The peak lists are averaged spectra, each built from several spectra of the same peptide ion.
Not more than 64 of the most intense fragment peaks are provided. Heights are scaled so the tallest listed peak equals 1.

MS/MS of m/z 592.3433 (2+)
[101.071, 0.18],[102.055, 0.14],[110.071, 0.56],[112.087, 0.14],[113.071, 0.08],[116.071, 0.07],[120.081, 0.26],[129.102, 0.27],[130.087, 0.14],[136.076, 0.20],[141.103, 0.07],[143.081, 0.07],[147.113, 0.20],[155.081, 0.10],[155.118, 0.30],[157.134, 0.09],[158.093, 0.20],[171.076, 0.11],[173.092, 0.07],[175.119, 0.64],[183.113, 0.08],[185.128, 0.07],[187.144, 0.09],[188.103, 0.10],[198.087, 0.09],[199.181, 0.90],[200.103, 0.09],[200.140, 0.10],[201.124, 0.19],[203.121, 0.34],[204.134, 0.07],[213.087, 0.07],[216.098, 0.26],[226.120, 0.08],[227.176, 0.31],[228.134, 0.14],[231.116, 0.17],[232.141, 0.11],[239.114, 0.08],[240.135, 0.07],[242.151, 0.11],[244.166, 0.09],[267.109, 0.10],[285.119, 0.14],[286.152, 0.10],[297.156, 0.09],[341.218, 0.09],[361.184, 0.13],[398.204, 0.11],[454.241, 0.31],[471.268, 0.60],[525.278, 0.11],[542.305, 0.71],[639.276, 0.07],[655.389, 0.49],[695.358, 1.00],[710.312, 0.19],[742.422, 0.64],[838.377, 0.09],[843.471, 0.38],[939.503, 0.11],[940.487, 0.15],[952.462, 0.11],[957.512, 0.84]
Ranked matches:
* LINTSIAPAQR: very high
Modifications: none | Formula: C51H90N16O16 | Calculated mass: 1182.6721 Da | Backbone bonds with an ion: 7 of 10 | Protein match: UPF0352 protein YejL (yejL, P0AD24) | Residues the ladder does not order: P8-Q10
Peaks accounted for: 101.071 Q immonium; 112.087 R-NH3 immonium; 157.134 internal IA-CO; 158.093 y1-NH3; 175.119 y1; 183.113 internal SI-H2O; 185.128 internal IA; 188.103 internal NT-CO; 198.087 internal NT-H2O; 199.181 a2; 200.103 internal AQ; 200.140 internal IN-CO; 201.124 internal SI; 216.098 internal NT; 227.176 b2; 228.134 internal IN; 240.135 internal APA; 286.152 y2-NH3; 297.156 internal PAQ; 341.218 b3; 454.241 y4-NH3; 471.268 y4; 525.278 y5-NH3; 542.305 y5; 655.389 y6; 742.422 y7; 843.471 y8; 939.503 y9-H2O; 940.487 y9-NH3; 957.512 y9

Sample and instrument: The sample comes from Escherichia coli. Note that fragmentation was by HCD.